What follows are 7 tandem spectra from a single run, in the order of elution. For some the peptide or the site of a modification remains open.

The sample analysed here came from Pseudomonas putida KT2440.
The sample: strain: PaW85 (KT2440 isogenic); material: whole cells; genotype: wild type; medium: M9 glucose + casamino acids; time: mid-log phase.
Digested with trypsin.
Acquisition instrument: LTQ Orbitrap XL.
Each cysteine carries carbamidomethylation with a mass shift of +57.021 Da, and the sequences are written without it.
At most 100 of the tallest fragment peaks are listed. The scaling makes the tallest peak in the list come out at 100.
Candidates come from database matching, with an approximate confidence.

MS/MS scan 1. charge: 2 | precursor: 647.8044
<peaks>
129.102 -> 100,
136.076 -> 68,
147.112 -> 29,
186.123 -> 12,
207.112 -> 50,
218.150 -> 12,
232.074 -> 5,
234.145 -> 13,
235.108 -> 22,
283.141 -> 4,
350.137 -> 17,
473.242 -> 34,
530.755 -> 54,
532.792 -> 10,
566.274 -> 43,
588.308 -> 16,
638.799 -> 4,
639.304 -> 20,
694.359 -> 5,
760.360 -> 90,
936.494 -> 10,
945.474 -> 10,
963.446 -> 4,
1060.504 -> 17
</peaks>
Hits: {"YADGKGDAANNAK": "near certain"}
Precursor mass error: -0.5 ppm; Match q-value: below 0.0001; Precursor neutral mass: 1293.594 Da; Order not fixed by the main ion series: G4-K5, G6-D7, A8-N11
Fragment annotation: 129.102 -> y1-H2O | 760.360 -> y8 | 136.076 -> immonium Y | 530.755 -> y11++ | 207.112 -> a2 | 566.274 -> y12++ | 473.242 -> y10++ | 147.112 -> y1 | 235.108 -> b2 | 350.137 -> b3 | 1060.504 -> y11 | 588.308 -> y6 | 186.123 -> int(GK) | 218.150 -> y2 | 945.474 -> y10 | 638.799 -> p-H2O++

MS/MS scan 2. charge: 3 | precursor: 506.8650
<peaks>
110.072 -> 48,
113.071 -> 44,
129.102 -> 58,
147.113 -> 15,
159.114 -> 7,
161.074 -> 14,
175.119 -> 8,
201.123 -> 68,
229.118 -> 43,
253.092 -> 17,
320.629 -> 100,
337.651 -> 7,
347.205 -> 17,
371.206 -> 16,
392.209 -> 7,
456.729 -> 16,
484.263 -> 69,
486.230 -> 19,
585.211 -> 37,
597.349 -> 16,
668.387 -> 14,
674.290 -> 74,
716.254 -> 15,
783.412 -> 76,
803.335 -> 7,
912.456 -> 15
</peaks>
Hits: {"GMDHGSMEGMDHSK": "very likely"}
Precursor mass error: +2.3 ppm; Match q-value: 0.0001; Precursor neutral mass: 1517.573 Da; Order not fixed by the main ion series: G1-S6, G9-M10, H12-S13
Fragment annotation: 674.290 -> y6 | 129.102 -> y1-H2O | 110.072 -> immonium H | 585.211 -> b6 | 486.230 -> y4 | 371.206 -> y3 | 716.254 -> b7 | 147.113 -> y1 | 161.074 -> a2 | 803.335 -> y7 | 337.651 -> y6++

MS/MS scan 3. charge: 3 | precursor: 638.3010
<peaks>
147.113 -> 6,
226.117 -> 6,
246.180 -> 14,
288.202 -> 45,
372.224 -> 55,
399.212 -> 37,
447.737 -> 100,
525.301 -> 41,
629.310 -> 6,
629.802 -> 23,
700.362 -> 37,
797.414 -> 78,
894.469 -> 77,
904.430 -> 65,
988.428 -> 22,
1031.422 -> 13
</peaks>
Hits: {"SETTNNTGDVPPPAQEQK": "toss-up"}
Precursor neutral mass: 1911.881 Da
Fragment annotation: 447.737 -> y8++ | 797.414 -> y7 | 894.469 -> y8 | 904.430 -> y17-H2O++ | 700.362 -> y6 | 399.212 -> y7++ | 147.113 -> y1

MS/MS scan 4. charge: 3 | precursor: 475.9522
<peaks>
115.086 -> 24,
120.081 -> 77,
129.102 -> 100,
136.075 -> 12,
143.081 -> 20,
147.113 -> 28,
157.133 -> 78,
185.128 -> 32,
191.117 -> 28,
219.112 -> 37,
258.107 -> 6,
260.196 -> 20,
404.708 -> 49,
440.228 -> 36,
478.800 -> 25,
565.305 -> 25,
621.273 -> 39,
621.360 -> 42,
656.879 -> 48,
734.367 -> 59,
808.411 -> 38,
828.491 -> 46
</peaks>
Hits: {"LAGEVKGGANVAVLK": "very likely"}
Precursor mass error: -0.2 ppm; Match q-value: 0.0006; Precursor neutral mass: 1424.835 Da; Order not fixed by the main ion series: G3-V5, G7-V13
Fragment annotation: 129.102 -> y1-H2O | 157.133 -> a2 | 656.879 -> y14++ | 828.491 -> y9 | 621.360 -> y13++ | 185.128 -> b2 | 147.113 -> y1 | 478.800 -> y10++ | 260.196 -> y2 | 258.107 -> int(AGE)

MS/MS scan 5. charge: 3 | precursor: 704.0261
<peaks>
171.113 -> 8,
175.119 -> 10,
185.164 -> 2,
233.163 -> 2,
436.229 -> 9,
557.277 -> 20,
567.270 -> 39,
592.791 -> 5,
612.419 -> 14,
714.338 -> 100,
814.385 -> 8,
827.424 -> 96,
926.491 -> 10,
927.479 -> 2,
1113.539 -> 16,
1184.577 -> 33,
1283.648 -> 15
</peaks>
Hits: {"IGEAVKVEDGDAVIFMNFR": "very likely"}
Precursor mass error: -0.0 ppm; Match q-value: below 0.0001; Precursor neutral mass: 2109.056 Da; Order not fixed by the main ion series: I1-G2, E3-D11, N17-F18
Fragment annotation: 714.338 -> y5 | 827.424 -> y6 | 567.270 -> y4 | 1184.577 -> b12 | 557.277 -> b11++ | 1113.539 -> b11 | 1283.648 -> b13 | 926.491 -> y7 | 175.119 -> y1 | 436.229 -> y3 | 171.113 -> b2 | 592.791 -> b12++

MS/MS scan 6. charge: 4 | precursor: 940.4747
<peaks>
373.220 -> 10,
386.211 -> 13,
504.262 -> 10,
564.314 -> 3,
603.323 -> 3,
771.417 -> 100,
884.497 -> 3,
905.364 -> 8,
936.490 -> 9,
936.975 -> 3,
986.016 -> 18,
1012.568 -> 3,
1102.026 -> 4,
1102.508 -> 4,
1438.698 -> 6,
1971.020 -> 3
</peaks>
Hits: {"LAHELLADLHKETVDWVPNYDGTEQIPAVMPTR": "very likely"}
Precursor mass error: -2.0 ppm; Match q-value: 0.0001; Precursor neutral mass: 3757.870 Da; Order not fixed by the main ion series: L1-L5, L6-W16, P18-E24, P27-A28, P31-R33
Fragment annotation: 771.417 -> y7 | 986.016 -> b17++ | 386.211 -> y7++ | 504.262 -> y4 | 373.220 -> y3 | 936.490 -> b16++ | 603.323 -> y5 | 1012.568 -> y9 | 884.497 -> y8 | 564.314 -> b5 | 1971.020 -> b17

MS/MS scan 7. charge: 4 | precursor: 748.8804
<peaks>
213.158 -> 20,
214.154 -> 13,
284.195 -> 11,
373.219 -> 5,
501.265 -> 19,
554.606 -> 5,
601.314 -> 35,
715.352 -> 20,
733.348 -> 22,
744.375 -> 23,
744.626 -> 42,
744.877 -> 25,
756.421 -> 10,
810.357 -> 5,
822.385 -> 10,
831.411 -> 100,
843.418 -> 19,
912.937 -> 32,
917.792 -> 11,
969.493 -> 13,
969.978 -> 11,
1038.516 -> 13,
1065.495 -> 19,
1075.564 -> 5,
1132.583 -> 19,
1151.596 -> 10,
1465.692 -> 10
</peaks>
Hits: {"QLADEVGDKVLYPVSEAIDKTMWEQK": "very likely"}
Precursor mass error: +0.9 ppm; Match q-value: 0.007; Precursor neutral mass: 2991.492 Da; Order not fixed by the main ion series: Q1-L2, A3-V10, P13-V14, S15-I18, D19-K20, T21-K26
Fragment annotation: 831.411 -> y14++ | 744.626 -> p-NH3++++ | 912.937 -> y15++ | 744.877 -> p-NH3++++ isotope | 744.375 -> p-H2O++++ | 733.348 -> y12++ | 213.158 -> int(VL) | 1065.495 -> y8 | 1038.516 -> b10-NH3 | 969.493 -> y16++ | 214.154 -> a2 | 917.792 -> y24+++ | 1465.692 -> y12 | 822.385 -> y6 | 1151.596 -> b11-NH3 | 810.357 -> b8-H2O | 554.606 -> y14+++